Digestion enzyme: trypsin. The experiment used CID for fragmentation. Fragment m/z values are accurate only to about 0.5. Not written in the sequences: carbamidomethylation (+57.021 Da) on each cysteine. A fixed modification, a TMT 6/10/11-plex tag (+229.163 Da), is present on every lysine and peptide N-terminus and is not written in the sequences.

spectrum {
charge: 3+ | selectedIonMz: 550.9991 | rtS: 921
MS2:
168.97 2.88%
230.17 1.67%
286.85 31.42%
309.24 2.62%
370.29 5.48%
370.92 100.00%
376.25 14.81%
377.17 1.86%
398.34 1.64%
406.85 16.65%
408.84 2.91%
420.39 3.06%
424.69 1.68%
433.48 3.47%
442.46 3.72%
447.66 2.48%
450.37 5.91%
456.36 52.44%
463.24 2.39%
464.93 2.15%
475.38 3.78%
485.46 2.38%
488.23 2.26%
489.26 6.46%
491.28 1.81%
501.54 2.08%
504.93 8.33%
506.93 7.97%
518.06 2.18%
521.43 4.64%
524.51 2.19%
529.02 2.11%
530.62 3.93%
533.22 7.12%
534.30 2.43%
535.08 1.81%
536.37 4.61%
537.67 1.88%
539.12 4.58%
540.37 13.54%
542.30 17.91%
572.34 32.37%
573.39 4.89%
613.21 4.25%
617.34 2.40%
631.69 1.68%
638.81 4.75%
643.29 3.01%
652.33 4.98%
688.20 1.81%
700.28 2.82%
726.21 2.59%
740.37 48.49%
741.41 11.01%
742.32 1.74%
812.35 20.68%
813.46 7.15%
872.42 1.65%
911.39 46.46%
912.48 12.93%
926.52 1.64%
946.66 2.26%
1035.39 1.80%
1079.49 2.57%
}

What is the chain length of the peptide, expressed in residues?
Number of residues: 11.

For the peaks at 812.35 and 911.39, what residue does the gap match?
The gap is 99.04, which matches valine (V), residue mass 99.07.

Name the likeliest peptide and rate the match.
IPENEVPAPVK (prob. 99%)

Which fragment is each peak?
286.85 y3²⁺
370.92 y5²⁺
376.25 y1
377.17 y1 iso1
406.85 b5²⁺
420.39 y6²⁺
456.36 b6²⁺
475.38 y2
504.93 b7²⁺
540.37 b8²⁺
542.30 y8²⁺
572.34 y3
573.39 y3 iso1
643.29 y4
740.37 y5
741.41 y5 iso1
812.35 b5
813.46 b5 iso1
911.39 b6
912.48 b6 iso1
1079.49 b8

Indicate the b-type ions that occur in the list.
b5, b6, b7 and b8.

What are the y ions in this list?
y1, y2, y3, y4, y5, y6 and y8.

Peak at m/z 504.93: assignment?
At m/z 504.93: b7²⁺, corresponding to the first 7 residues (IPENEVP), charge 2+.

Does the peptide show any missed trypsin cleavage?
Missed sites: 0.